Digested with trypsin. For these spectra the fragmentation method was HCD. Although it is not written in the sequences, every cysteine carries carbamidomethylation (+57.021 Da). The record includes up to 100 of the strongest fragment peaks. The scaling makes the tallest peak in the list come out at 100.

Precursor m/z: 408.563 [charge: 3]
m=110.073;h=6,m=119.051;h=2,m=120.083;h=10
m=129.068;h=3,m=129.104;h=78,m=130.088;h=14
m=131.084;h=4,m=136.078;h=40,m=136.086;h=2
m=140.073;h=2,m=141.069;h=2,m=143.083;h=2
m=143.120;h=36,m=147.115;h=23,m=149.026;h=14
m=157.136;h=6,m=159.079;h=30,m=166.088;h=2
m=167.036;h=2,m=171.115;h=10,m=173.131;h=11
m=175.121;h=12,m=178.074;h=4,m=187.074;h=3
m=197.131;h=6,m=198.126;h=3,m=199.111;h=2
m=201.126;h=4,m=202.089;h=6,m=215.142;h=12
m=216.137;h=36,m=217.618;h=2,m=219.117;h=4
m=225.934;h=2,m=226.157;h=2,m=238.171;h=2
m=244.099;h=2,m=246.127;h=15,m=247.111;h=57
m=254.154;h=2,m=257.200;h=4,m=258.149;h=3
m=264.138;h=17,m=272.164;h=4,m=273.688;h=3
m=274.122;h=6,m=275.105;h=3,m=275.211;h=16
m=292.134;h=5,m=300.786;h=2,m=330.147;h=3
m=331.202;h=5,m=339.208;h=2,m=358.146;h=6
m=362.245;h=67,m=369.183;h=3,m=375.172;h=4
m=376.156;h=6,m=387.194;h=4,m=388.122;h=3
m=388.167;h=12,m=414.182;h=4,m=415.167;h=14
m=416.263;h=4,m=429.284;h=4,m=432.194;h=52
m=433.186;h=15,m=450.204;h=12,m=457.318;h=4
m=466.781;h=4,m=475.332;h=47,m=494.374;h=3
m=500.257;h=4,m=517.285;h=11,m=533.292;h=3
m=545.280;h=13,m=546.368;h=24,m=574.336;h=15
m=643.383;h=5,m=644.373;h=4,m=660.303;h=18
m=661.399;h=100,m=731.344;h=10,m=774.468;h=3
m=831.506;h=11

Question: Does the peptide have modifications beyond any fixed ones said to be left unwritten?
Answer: Yes, deamidation on N6.

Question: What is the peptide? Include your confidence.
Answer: QYTGIN[Deamidated]AISKK
Conf.: 99%

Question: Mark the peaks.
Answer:
y6	661.399
y1-H2O	129.104
y3	362.245
b4-H2O	432.194
y4	475.332
Y immonium	136.078
internal-GI-CO	143.120
internal-SK	216.137
internal-TG	159.079
y5	546.368
y1	147.115
b6-H2O	660.303
a2	264.138
y2	275.211
y1-NH3	130.088
b5-H2O	545.280
b4	450.204
y8	831.506
internal-IS-CO	173.131
internal-GI	171.115
b7-H2O	731.344
b3-NH3	376.156
b2-H2O	274.122
y6-H2O	643.383
y6^2	331.202
b2	292.134
internal-TGI	272.164
y4-H2O	457.318
y9^2	466.781
y6-NH3	644.373
internal-IS	201.126
internal-TGIN[Deamidated]	387.194
y2-H2O	257.200
b3-H2O	375.172
internal-TG-CO	131.084
b2-NH3	275.105
y5^2	273.688
internal-N[Deamidated]A	187.074
internal-SK-H2O	198.126
y4^2	238.171
internal-TG-H2O	141.069
internal-TGI-H2O	254.154

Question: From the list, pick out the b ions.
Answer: b2 and b4.

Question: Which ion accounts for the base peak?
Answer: m/z 661.399 corresponds to y6, i.e. the last 6 residues (NAISKK), charge 1+.